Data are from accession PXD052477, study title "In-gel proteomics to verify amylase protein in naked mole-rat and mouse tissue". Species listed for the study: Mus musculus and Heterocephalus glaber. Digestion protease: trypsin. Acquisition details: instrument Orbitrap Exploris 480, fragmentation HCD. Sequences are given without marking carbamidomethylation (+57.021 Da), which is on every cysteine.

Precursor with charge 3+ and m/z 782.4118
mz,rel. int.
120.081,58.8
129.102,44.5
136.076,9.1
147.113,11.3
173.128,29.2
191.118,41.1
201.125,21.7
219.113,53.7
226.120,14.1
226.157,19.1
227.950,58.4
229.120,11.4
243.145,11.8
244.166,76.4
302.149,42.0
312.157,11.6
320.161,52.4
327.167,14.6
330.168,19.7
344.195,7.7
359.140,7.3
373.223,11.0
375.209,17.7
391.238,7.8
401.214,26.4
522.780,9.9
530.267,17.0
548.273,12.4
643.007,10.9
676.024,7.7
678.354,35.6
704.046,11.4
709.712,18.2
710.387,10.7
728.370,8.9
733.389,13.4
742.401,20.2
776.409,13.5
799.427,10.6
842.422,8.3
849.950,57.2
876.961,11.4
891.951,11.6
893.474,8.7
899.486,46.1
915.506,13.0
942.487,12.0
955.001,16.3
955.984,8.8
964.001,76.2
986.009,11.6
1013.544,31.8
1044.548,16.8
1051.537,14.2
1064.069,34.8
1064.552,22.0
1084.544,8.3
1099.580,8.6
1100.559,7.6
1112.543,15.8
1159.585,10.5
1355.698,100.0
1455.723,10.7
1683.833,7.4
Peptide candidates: {"FATVEVTNKPVDEALREAMPK": 0.99}
PTMs: none
Error: +1.7 ppm
Intensity explained: 80%
Cleavages seen: 15 of 20
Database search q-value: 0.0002
Precursor neutral mass: 2344.214 Da
Stretches of unproven order: P10-V11, A14-A18
Peak labels: y1 (147.113), y2 (244.166), y3 (375.209), y8 (915.506), y9 (1044.548), y9++ (522.780), y10 (1159.585), y12 (1355.698), y12++ (678.354), y13++ (742.401), y14++ (799.427), y15++ (849.950), y16++ (899.486), y17++ (964.001), y18++ (1013.544), y18+++ (676.024), y19++ (1064.069), y19+++ (709.712), y20++ (1099.580), b2 (219.113), b3 (320.161), b5 (548.273), b18++ (986.009), b19++ (1051.537), y1-H2O (129.102), y2-H2O (226.157), y13-H2O++ (733.389), y17-H2O++ (955.001), b3-H2O (302.149), b4-H2O (401.214), b5-H2O (530.267), b16-H2O++ (876.961), a2 (191.118), precursor-H2O+++ (776.409), internal TV-CO (173.128), internal TV (201.125), internal VE (229.120), internal NK (243.145), internal PVD (312.157), internal TVE (330.168), internal TNK (344.195), immonium F (120.081)